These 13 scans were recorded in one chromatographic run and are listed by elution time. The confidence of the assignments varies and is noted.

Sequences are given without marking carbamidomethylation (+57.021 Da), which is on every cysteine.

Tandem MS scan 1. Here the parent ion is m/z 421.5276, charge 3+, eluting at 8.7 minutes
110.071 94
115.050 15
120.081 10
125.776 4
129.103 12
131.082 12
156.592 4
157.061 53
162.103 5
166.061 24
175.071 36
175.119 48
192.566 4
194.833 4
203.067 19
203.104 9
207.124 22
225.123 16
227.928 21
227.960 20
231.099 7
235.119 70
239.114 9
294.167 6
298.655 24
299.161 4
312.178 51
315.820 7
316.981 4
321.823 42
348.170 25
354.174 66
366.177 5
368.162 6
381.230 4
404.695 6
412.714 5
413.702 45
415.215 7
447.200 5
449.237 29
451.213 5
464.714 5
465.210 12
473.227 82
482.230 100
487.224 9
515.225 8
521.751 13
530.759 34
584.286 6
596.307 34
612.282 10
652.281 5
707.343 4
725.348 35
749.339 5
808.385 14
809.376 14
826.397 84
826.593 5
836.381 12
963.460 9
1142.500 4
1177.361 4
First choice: SDPHTEFHHR
How sure: 99%
Modifications: none | Chemical formula: C54H75N19O17 | Calculated monoisotopic mass: 1261.5588 Da | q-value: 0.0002 | Residues the ladder does not order: S1-D2
Explained peaks: {"y7^2+": 482.230, "H immonium": 110.071, "y6": 826.397, "y7-18^2+": 473.227, "int(PH)": 235.119, "y5-18^2+": 354.174, "y2": 312.178, "y1": 175.119, "y6^2+": 413.702, "y7^3+": 321.823, "a2": 175.071, "y5": 725.348, "y4": 596.307, "y8^2+": 530.759, "y3": 449.237, "y4^2+": 298.655, "int(PH-28)": 207.124, "b2": 203.067, "y3^2+": 225.123, "y6-18": 808.385, "y6-17": 809.376, "y8-18^2+": 521.751, "int(PHTE)": 465.210, "int(PHTEF)": 612.282, "F immonium": 120.081, "int(HT)": 239.114, "int(TE-28)": 203.104, "y7": 963.460, "int(HTEF)": 515.225, "int(TE)": 231.099, "y2-18": 294.167, "y6-18^2+": 404.695, "int(PHTEFH)": 749.339, "y2^2+": 156.592, "y5-18": 707.343}

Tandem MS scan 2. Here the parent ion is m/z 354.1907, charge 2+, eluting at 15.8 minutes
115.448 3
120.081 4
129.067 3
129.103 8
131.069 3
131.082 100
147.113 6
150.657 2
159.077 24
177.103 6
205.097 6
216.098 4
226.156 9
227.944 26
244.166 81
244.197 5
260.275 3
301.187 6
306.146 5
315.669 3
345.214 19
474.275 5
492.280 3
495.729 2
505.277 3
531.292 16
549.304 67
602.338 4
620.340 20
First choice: SAGFTPK
How sure: 99%
Modifications: none | Chemical formula: C32H50N8O10 | Calculated monoisotopic mass: 706.3650 Da | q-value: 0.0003 | Residues the ladder does not order: none
Explained peaks: {"a2": 131.082, "y2": 244.166, "y5": 549.304, "b2": 159.077, "y6": 620.340, "y3": 345.214, "y5-18": 531.292, "y2-18": 226.156, "y1-18": 129.103, "int(GF-28)": 177.103, "y1": 147.113, "int(GF)": 205.097, "y4-18": 474.275, "int(GFT)": 306.146, "F immonium": 120.081, "b3": 216.098, "y4": 492.280, "int(AG)": 129.067}

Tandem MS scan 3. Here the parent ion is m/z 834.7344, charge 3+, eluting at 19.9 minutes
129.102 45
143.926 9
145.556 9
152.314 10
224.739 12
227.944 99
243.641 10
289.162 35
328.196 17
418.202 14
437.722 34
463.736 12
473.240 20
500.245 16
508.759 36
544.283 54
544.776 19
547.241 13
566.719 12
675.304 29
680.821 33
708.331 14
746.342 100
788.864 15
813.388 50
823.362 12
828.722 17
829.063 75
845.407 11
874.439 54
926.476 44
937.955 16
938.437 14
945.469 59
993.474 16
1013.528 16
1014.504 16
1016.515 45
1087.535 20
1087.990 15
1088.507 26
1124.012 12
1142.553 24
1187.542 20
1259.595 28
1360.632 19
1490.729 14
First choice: KGAAGDQGQLSETGDAAAKAQEENR
How sure: 99%
Modifications: none | Chemical formula: C99H164N34O42 | Calculated monoisotopic mass: 2501.1742 Da | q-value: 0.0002 | Residues the ladder does not order: G2-A4, G5-D6, G8-Q9, S11-E12, G14-D15, N24-R25
Explained peaks: {"y6": 746.342, "precursor-17^3+": 829.063, "y8": 945.469, "y10^2+": 544.283, "y7": 874.439, "b9": 813.388, "y9": 1016.515, "b10": 926.476, "y9^2+": 508.759, "y2": 289.162, "y7^2+": 437.722, "y13^2+": 680.821, "y5": 675.304, "y12": 1259.595, "b12": 1142.553, "y10": 1087.535, "y24^2+": 1187.542, "y8^2+": 473.240, "y13": 1360.632, "b4": 328.196, "precursor-18^3+": 828.722, "y18^2+": 937.955, "b6": 500.245, "y19-17^2+": 993.474, "y15^2+": 788.864, "y21^2+": 1087.990, "y3": 418.202, "b15^2+": 708.331, "y4": 547.241, "b10^2+": 463.736, "y16^2+": 845.407}

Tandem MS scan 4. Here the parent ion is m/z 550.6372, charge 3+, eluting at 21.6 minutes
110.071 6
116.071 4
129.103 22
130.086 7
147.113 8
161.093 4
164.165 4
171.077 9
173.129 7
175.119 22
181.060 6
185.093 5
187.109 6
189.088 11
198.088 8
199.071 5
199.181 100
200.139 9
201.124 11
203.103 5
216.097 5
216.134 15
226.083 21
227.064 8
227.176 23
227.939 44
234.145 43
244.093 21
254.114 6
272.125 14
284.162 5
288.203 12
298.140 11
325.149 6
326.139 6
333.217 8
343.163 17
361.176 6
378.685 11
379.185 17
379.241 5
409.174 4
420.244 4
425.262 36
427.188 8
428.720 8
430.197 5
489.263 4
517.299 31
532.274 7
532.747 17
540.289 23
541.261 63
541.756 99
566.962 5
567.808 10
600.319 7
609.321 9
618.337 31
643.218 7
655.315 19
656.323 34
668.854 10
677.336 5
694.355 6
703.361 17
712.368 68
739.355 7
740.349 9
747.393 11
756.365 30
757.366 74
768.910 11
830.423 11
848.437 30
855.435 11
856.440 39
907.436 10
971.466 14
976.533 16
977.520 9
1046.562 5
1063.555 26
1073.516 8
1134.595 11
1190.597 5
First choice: IISTTASKTETPSVSK
How sure: 99%
Modifications: none | Chemical formula: C70H124N18O27 | Calculated monoisotopic mass: 1648.8883 Da | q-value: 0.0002 | Residues the ladder does not order: E10-T11
Explained peaks: {"a2": 199.181, "y14^2+": 712.368, "y2": 234.145, "y5": 517.299, "y8": 848.437, "y10": 1063.555, "b2": 227.176, "y1-18": 129.103, "y14-18^2+": 703.361, "y9": 976.533, "y2-18": 216.134, "y7": 747.393, "y11": 1134.595, "y15^2+": 768.910, "y8-18": 830.423, "y13^2+": 668.854, "y11^2+": 567.808, "y12-18^2+": 609.321, "y1": 147.113, "y3": 333.217, "y1-17": 130.086, "int(PSV)": 284.162, "y4": 420.244}

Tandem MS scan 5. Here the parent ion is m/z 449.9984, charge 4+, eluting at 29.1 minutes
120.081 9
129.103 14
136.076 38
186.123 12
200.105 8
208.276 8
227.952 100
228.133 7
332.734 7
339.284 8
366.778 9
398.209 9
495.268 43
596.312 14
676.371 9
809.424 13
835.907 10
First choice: GKVVYEAGALNVTPGHGK
How sure: 90%
Modifications: none | Chemical formula: C80H129N23O24 | Calculated monoisotopic mass: 1795.9581 Da | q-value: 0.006 | Residues the ladder does not order: G1-K2, V3-E6, A7-L10, N11-V12, G15-K18
Explained peaks: {"y5": 495.268, "Y immonium": 136.076, "y1-18": 129.103, "y6": 596.312, "y8": 809.424, "b2": 186.123, "y4": 398.209, "b6": 676.371, "int(LN)": 228.133}

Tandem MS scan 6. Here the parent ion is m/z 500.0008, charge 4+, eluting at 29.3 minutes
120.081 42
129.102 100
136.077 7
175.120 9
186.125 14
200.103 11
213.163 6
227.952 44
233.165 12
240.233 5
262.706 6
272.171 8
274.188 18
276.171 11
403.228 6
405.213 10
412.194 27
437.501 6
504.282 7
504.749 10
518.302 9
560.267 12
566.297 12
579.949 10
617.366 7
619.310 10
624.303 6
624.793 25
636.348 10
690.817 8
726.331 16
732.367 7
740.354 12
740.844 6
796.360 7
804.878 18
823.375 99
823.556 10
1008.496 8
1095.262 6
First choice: LFKEVDQEGKPCYEVR
How sure: 99%
Modifications: only the fixed ones | Chemical formula: C88H137N23O28S | Calculated monoisotopic mass: 1995.9724 Da | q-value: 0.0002 | Residues the ladder does not order: L1-K3, D6-E8, G9-K10
Explained peaks: {"y6": 823.375, "F immonium": 120.081, "y6^2+": 412.194, "y10-17^2+": 624.793, "y13^2+": 804.878, "y2": 274.188, "y5": 726.331, "b3-18^2+": 186.125, "y9-18^2+": 560.267, "y4": 566.297, "a2": 233.165, "y12^2+": 740.354, "int(FK)": 276.171, "int(FKE)": 405.213, "b11^2+": 636.348, "y8^2+": 504.749, "b4": 518.302, "y1": 175.120, "y8": 1008.496, "y11^2+": 690.817, "b5": 617.366, "Y immonium": 136.077, "int(FKEV)": 504.282, "y13-17^2+": 796.360, "y10-18^2+": 624.303, "y3": 403.228}

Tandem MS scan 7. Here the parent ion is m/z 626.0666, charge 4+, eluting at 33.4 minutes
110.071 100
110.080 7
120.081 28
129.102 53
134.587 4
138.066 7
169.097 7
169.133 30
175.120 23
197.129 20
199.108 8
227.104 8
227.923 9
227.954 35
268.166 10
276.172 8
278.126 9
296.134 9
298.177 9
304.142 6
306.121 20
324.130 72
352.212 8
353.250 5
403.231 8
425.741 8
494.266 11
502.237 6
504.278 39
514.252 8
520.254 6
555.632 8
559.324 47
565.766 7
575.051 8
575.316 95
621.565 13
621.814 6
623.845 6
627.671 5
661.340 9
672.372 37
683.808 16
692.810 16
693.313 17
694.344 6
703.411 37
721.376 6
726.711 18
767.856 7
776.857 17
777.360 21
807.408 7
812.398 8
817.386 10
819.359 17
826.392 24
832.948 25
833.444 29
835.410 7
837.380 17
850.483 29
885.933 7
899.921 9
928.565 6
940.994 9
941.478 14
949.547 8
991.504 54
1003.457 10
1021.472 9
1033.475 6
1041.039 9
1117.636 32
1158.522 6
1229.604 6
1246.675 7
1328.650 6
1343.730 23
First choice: EGHPVTSEPSHPEPAVFKATLDR
How sure: 99%
Modifications: none | Chemical formula: C110H169N31O36 | Calculated monoisotopic mass: 2500.2347 Da | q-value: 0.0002 | Residues the ladder does not order: E1-H3, S7-E8, P9-S10, P14-A15, L21-D22
Explained peaks: {"H immonium": 110.071, "y5": 575.316, "b3": 324.130, "y18^2+": 991.504, "y10^2+": 559.324, "y4": 504.278, "y12^2+": 672.372, "y6": 703.411, "y10": 1117.636, "int(PV-28)": 169.133, "y7-17": 833.444, "y7": 850.483, "F immonium": 120.081, "y15^2+": 832.948, "b16^2+": 826.392, "y12": 1343.730, "y1": 175.120, "b15^2+ 13C": 777.360, "b3-18": 306.121, "int(PV)": 197.129, "y20^3+": 726.711, "b15^2+": 776.857, "b8": 837.380, "b8-18": 819.359, "b13^2+ 13C": 693.313, "b13-18^2+": 683.808, "b13^2+": 692.810, "precursor-18^4+": 621.565, "y13^3+": 494.266, "b16-18^2+": 817.386, "int(PAV)": 268.166, "b10-18": 1003.457, "b10": 1021.472, "y17^2+": 940.994, "y18^3+": 661.340, "int(PVT)": 298.177, "b17^2+": 899.921, "a3": 296.134, "y19^2+": 1041.039, "int(FK)": 276.172, "int(EP)": 227.104, "y15^3+": 555.632, "y8": 949.547, "y7^2+": 425.741, "int(PVTSE)": 514.252, "y6^2+": 352.212, "y3": 403.231, "int(EP-28)": 199.108, "b15-18^2+": 767.856, "int(PA)": 169.097, "y11": 1246.675, "precursor-17^4+": 621.814, "y11^2+": 623.845, "b11": 1158.522, "b5-18": 502.237, "b5": 520.254}

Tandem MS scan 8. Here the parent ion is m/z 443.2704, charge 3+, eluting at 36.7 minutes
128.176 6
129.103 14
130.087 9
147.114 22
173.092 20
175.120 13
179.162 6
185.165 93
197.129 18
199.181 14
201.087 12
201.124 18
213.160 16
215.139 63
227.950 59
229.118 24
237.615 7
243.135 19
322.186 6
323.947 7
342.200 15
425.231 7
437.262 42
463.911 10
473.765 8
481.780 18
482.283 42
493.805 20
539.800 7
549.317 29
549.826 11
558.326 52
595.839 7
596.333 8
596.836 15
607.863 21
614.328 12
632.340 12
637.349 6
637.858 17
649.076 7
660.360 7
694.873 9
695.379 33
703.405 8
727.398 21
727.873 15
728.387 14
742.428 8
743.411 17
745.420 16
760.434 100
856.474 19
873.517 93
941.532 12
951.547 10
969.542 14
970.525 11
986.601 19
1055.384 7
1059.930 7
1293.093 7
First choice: LVEIIGSREALK
How sure: 99%
Modifications: none | Chemical formula: C59H106N16O18 | Calculated monoisotopic mass: 1326.7871 Da | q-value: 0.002 | Residues the ladder does not order: S7-L11
Explained peaks: {"y7": 760.434, "y8": 873.517, "a2": 185.165, "int(EI-28)": 215.139, "y10^2+": 558.326, "y8^2+": 437.262, "y10-18^2+": 549.317, "int(VE)": 229.118, "y1": 147.114, "y11^2+": 607.863, "int(EA-28)": 173.092, "y9^2+": 493.805, "int(EI)": 243.135, "y9": 986.601, "int(VE-28)": 201.124, "y7-17": 743.411, "b2": 213.160, "b3": 342.200, "y1-18": 129.103, "int(EA)": 201.087, "y1-17": 130.087, "y7-18": 742.428, "y6": 703.405}

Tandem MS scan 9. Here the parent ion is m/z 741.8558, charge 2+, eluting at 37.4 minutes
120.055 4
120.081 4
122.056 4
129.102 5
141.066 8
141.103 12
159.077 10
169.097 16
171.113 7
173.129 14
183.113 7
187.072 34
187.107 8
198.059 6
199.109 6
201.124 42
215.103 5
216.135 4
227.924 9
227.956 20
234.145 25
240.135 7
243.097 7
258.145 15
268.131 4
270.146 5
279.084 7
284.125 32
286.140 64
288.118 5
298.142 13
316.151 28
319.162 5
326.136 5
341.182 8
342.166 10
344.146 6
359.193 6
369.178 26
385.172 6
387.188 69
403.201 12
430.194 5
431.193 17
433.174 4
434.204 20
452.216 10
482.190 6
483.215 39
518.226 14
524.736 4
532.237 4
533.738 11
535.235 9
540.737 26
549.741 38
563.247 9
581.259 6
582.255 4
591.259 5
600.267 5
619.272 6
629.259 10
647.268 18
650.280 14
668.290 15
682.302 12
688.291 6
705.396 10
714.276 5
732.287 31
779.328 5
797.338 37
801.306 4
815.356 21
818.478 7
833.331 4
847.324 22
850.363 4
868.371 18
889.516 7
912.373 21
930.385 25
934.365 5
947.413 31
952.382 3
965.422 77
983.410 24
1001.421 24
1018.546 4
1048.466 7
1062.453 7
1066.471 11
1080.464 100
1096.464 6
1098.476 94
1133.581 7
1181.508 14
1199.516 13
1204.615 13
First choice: MM(+15.99)ADEALSSGLVSR
How sure: 70%
Other contenders: M(+15.99)MADEALSSGLVSR [20%]
Localization is not certain.
Explained peaks, taking the likeliest candidate: {"b8-18": 847.324, "y12": 1204.615, "y7": 705.396, "y8": 818.478, "y9": 889.516, "y11": 1133.581, "b2": 279.084, "b9-18": 934.365, "y10": 1018.546, "b9": 952.382}

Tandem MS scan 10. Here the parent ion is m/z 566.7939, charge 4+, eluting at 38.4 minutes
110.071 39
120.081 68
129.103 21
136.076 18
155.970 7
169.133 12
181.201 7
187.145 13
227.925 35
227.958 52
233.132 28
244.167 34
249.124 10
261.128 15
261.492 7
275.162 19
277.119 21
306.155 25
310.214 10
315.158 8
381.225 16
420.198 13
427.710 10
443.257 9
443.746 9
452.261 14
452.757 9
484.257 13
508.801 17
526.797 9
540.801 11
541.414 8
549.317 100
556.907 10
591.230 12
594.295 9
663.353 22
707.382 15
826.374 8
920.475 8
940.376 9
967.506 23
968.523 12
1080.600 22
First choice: M(+15.99)LINQHTLIFEGSTNPAHPK
How sure: 90%
Modifications: oxidation on M1 | Chemical formula: C100H158N28O30S | Calculated monoisotopic mass: 2263.1419 Da | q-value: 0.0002 | Residues the ladder does not order: M1-L2, I3-T7, F10-T14, P19-K20
Explained peaks: {"y5": 549.317, "F immonium": 120.081, "H immonium": 110.071, "y2": 244.167, "a2": 233.132, "int(PAH)": 306.155, "b8": 967.506, "y6": 663.353, "b9": 1080.600, "y1-18": 129.103, "int(FE)": 277.119, "y5^2+": 275.162, "y3": 381.225, "b2": 261.128, "y4": 452.261, "b8^2+": 484.257, "int(NPAH)": 420.198, "b9^2+": 540.801, "b7^2+": 427.710, "b3-64": 310.214, "int(FE-28)": 249.124}

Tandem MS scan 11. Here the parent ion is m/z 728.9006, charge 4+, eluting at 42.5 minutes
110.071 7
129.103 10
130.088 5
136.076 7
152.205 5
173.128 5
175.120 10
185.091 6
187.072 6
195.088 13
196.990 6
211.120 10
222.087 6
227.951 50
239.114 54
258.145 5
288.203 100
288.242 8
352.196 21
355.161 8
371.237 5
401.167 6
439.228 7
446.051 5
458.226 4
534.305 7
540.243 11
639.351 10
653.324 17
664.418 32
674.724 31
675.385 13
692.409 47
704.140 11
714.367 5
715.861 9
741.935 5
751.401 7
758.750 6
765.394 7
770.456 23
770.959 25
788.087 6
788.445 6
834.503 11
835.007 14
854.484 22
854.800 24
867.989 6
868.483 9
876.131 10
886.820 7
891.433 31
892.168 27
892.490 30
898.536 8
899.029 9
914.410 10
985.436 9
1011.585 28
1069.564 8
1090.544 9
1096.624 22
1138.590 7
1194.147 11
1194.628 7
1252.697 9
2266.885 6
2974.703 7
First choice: THLSLSHDPEQKGVPTGFVLPIRDIR
How sure: 90%
Modifications: none | Chemical formula: C130H210N38O38 | Calculated monoisotopic mass: 2911.5668 Da | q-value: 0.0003 | Residues the ladder does not order: T1-H2, L5-S6, H7-D8, P9-E10, P15-D24
Explained peaks: {"y2": 288.203, "b2": 239.114, "y12^2+": 692.409, "b8": 891.433, "y18^3+": 674.724, "y18^2+": 1011.585, "y24^3+": 892.168, "y14^2+ 13C": 770.959, "y14^2+": 770.456, "b3": 352.196, "y15^2+ 13C": 835.007, "y15^2+": 834.503, "a2": 211.120, "b6": 639.351, "y1": 175.120, "b13^2+": 715.861, "int(PEQ)": 355.161, "y16^2+": 898.536, "b4": 439.228, "b5-18": 534.305, "H immonium": 110.071, "b14^2+": 765.394, "y20^3+": 758.750, "y13^2+": 741.935}

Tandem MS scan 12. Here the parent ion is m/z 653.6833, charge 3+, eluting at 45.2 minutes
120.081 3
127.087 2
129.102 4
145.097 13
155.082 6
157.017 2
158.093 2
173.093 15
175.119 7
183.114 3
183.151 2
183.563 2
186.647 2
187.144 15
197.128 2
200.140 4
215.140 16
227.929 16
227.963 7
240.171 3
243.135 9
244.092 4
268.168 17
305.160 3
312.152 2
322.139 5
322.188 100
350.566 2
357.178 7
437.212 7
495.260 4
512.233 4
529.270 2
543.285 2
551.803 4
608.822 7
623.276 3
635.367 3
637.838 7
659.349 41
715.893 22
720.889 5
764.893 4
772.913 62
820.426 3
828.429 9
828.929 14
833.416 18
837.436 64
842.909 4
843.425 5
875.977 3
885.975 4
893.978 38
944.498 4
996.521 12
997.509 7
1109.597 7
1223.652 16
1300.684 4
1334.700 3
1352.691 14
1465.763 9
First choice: ATLENITNLRPLGEDFR
How sure: 99%
Modifications: none | Chemical formula: C85H139N25O28 | Calculated monoisotopic mass: 1958.0221 Da | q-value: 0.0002 | Residues the ladder does not order: P11-L12, G13-E14
Explained peaks: {"y2": 322.188, "y14^2+": 837.436, "y13^2+": 772.913, "y11^2+": 659.349, "y15^2+": 893.978, "y12^2+": 715.893, "y7": 833.416, "b3-18": 268.168, "int(TL)": 215.140, "int(TL-28)": 187.144, "b2": 173.093, "y14-17^2+": 828.929, "a2": 145.097, "y14-18^2+": 828.429, "int(LE)": 243.135, "y10^2+": 608.822, "int(LEN)": 357.178, "y3": 437.212, "b10-17": 1109.597, "y1": 175.119, "b2-18": 155.082, "int(EN)": 244.092, "b5-17": 512.233, "y16^2+": 944.498, "y9^2+": 551.803, "y11-17": 1300.684, "y8^2+": 495.260, "F immonium": 120.081, "y2-17": 305.160, "y5": 623.276, "int(TL-18)": 197.128, "b5": 529.270, "y1-17": 158.093, "y9-17^2+": 543.285}

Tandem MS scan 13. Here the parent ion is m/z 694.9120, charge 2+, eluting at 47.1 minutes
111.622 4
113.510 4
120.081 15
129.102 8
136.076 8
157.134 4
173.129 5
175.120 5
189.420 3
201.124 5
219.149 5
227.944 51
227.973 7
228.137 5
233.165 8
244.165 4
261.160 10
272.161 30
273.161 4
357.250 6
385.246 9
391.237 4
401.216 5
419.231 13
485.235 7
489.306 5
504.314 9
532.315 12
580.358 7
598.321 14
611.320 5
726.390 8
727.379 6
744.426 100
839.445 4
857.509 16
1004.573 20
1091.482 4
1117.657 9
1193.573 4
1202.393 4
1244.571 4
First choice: TGIIFIPGTTQLK
How sure: 90%
Modifications: none | Chemical formula: C65H109N15O18 | Calculated monoisotopic mass: 1387.8075 Da | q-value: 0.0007 | Residues the ladder does not order: T1-I3, P7-T9, T10-K13
Explained peaks: {"y7": 744.426, "b3": 272.161, "y9": 1004.573, "y8": 857.509, "F immonium": 120.081, "int(PGTTQL)": 598.321, "b5": 532.315, "int(IF)": 261.160, "y10": 1117.657, "b4": 385.246, "y1-18": 129.102, "int(IF-28)": 233.165, "int(PGTTQ)": 485.235, "a4": 357.250, "y4": 489.306, "a3": 244.165}

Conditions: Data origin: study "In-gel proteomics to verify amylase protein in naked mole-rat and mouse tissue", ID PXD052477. Species listed for the study: Mus musculus and Heterocephalus glaber. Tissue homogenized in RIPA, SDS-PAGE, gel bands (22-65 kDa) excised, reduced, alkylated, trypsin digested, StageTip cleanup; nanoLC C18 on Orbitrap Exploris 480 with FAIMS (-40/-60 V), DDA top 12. Sample conditions: extract: in-gel tryptic digest. The proteins underwent trypsin digestion. Acquisition details: instrument Orbitrap Exploris 480, fragmentation HCD.